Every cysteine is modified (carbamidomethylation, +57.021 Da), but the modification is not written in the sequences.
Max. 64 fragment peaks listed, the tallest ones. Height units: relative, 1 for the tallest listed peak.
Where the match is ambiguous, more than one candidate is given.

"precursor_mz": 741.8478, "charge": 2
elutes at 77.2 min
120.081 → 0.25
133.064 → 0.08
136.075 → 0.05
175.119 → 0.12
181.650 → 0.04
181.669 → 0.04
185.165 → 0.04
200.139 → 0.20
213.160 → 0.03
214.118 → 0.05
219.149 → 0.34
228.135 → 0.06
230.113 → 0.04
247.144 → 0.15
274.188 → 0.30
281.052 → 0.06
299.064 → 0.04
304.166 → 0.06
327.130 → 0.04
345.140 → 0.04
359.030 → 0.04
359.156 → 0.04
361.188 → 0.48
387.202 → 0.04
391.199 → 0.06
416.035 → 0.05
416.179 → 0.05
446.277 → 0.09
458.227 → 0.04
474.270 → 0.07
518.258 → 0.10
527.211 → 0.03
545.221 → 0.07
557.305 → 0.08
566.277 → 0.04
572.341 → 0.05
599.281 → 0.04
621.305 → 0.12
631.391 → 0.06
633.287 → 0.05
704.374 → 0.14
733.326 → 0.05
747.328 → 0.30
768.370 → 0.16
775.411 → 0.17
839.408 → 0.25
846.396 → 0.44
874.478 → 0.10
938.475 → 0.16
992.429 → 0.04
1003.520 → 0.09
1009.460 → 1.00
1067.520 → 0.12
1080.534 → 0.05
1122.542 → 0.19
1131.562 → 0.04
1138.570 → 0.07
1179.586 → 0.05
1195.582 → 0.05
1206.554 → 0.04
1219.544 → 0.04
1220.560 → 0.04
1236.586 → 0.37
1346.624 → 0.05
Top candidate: ADTGAEVAFGELM(+15.99)R
Assignment confidence: high, 99%
Chemical formula: C62H99N17O23S | Share of listed intensity explained: 28% | Bonds covered: 8 of 13 | From protein: Replicative DNA helicase DnaB (dnaB, P9WMR3) | Position in protein: 410-423 | Observed mass: 1481.681 Da | Order not shown by the fragments: A1-T3, G10-M13
Peaks accounted for:
  839.408 y(7)
  120.081 imm F
  775.411 y(7)-CH4SO
  768.370 y(6)
  938.475 y(8)
  704.374 y(6)-CH4SO
  621.305 y(5)
  1067.520 y(9)
  175.119 y(1)
  874.478 y(8)-CH4SO
  1003.520 y(9)-CH4SO
  557.305 y(5)-CH4SO
  545.221 b(6)
  1195.582 y(11)
  416.179 b(5)
  230.113 int. TGA
  327.130 b(4)-H2O
  359.156 int. TGAE
  345.140 b(4)
  527.211 b(6)-H2O
Further peaks fit a co-eluting peptide: FVNIYVNDEDVR, charge 2, m/z 741.87; its peaks: b(2) 247.144, y(2) 274.188, b(3) 361.188, b(4) 474.270, y(4) 518.258, y(5) 633.287, y(6) 747.328, y(7) 846.396, y(8) 1009.460, y(9) 1122.542, y(10) 1236.586

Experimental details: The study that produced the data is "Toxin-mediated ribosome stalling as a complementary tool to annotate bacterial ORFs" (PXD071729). Taxon: Mycobacterium tuberculosis H37Rv. Protease used: trypsin. The mass spectrometer was Orbitrap Eclipse.